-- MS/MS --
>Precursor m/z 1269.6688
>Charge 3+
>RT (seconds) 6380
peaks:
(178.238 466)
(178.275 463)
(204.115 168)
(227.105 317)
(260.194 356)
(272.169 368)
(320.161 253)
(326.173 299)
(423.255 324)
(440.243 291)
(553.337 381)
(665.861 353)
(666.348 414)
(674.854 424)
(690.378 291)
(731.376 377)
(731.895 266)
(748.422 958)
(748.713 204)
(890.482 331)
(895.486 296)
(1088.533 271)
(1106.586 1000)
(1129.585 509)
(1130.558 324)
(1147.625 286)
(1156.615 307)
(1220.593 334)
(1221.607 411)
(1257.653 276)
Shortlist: {"KPVDLHTVWANSIILSADVNHLYNPNFPEVYLK": "90%"}
PTMs: none; Calculated mass: 3805.9832 Da; Error: +0.4 ppm; Cleavages seen: 9 of 32; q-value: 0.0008; Observed mass: 3805.985 Da; Residues whose order the peaks leave open: K1-D4, H6-A10, N11-S12, I13-N24, P25-N26, P28-V30, L32-K33
Peak labels: y2 260.194; internal PEV 326.173; y3 423.255; b4 440.243; b5 553.337; b12-H2O++ 665.861; b12-NH3++ 666.348; b12++ 674.854; y6 748.422; y7 895.486; y9 1106.586; b10 1147.625

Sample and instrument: Conditions of this sample: organism: Saccharomyces cerevisiae. Enzyme: trypsin. The peptide ions were fragmented by HCD.